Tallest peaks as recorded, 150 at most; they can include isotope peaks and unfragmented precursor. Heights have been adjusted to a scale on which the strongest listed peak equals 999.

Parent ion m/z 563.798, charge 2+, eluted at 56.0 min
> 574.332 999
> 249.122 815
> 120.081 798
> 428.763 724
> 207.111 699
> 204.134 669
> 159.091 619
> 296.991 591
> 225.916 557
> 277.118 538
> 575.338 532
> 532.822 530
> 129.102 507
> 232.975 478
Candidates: {"EFLYAWLGK": "90%"}
Modified residues: none
Molecular formula: C57H79N11O13
Taxon: Caenorhabditis elegans
Precursor neutral mass: 1125.581 Da
Peak labels: 120.08 [immonium F] | 129.10 [y1-H2O] | 159.09 [immonium W] | 204.13 [y2] | 249.12 [a2] | 277.12 [b2] | 574.33 [y5] | 575.34 [y5+i]

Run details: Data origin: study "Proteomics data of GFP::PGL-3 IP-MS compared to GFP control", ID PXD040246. This sample is of Caenorhabditis elegans origin. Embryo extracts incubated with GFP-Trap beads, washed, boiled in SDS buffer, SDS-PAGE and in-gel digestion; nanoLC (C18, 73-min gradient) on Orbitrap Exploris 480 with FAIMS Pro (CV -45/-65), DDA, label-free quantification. The sample: material: embryos; treatment: heat stress (26 °C); extract: GFP-Trap immunoprecipitation. Proteolysis was carried out with trypsin. The fragmentation method was HCD, and the measurements were made on Orbitrap Exploris 480.